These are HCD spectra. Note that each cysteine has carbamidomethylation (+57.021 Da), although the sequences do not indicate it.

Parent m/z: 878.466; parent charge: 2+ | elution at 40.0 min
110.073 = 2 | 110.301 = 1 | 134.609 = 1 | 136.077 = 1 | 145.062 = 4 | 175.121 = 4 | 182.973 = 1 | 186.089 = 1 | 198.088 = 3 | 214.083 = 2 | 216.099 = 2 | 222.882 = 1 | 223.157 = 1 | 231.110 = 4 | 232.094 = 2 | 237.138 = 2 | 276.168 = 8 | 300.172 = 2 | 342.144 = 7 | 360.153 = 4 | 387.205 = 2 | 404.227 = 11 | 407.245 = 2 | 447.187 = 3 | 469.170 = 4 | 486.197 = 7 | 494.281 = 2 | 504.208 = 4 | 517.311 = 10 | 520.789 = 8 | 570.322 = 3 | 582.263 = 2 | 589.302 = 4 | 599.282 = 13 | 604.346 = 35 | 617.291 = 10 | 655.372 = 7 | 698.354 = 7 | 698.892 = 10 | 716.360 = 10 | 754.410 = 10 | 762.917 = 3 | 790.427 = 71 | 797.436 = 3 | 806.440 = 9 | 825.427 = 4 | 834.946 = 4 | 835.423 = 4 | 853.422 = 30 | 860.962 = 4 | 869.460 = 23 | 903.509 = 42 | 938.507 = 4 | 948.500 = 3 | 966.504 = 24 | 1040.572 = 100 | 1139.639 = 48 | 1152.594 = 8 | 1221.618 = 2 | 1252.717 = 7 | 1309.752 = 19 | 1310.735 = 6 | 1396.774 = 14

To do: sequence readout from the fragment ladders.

Precursor m/z = 878.466, charge = 2+, neutral mass = 1754.917 Da.

y ions, from the C-terminus, starting at water plus a proton (19.018):
y1 175.121: +156.103 = R
y2 276.168: +101.047 = T
y3 404.227: +128.059 = Q
y4 517.311: +113.084 = L/I
y5 604.346: +87.035 = S
y6 790.427: +186.081 = W
y7 903.509: +113.082 = L/I
y8 1040.572: +137.063 = H
y9 1139.639: +99.067 = V
y10 1252.717: +113.078 = L/I
y11 1309.752: +57.035 = G
y12 1396.774: +87.022 = S
Remaining mass between the last y ion and MH+: 359.15 = a gap, not read here

b series from the N-terminal end, starting value H+ (1.007):
b2 145.062: +144.055 = a gap that may be G + S (this step gives no order)
b3 232.094: +87.032 = S
b4 360.153: +128.059 = Q
b5 447.187: +87.034 = S
b6 504.208: +57.021 = G
b7 617.291: +113.083 = L/I
b8 716.360: +99.069 = V
b9 853.422: +137.062 = H
b10 966.504: +113.082 = L/I
b11 1152.594: +186.090 = W

Putting the steps together: [gap 144.055]SQSGLVHLWSLQTR. This is not a full sequence. L = Leu or Ile.

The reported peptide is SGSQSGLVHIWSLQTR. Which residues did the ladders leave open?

144.055: SG, 144.053 by calculation
The whole peptide comes to 1754.906 Da, against 1754.917 measured.

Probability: 0.99
Peak identities: 110.07 (immonium H) | 145.06 (b2) | 175.12 (y1) | 198.09 (internal-SQ-H2O) | 214.08 (b3-H2O) | 216.10 (internal-SQ) | 232.09 (b3) | 237.14 (internal-VH) | 276.17 (y2) | 300.17 (internal-IW) | 342.14 (b4-H2O) | 360.15 (b4) | 387.21 (y3-NH3) | 404.23 (y3) | 407.25 (internal-GLVH) | 447.19 (b5) | 486.20 (b6-H2O) | 504.21 (b6) | 517.31 (y4) | 520.79 (y8++) | 570.32 (y9++) | 599.28 (b7-H2O) | 604.35 (y5) | 617.29 (b7) | 655.37 (y11++) | 698.35 (b8-H2O) | 698.89 (y12++) | 716.36 (b8) | 754.41 (y13-NH3++) | 762.92 (y13++) | 790.43 (y6) | 797.44 (y14-H2O++) | 806.44 (y14++) | 825.43 (a9) | 834.95 (y15++) | 835.42 (b9-H2O) | 853.42 (b9) | 869.46 (p-H2O++) | 903.51 (y7) | 938.51 (a10) | 948.50 (b10-H2O) | 966.50 (b10) | 1040.57 (y8) | 1139.64 (y9) | 1152.59 (b11) | 1221.62 (b12-H2O) | 1252.72 (y10) | 1309.75 (y11) | 1396.77 (y12)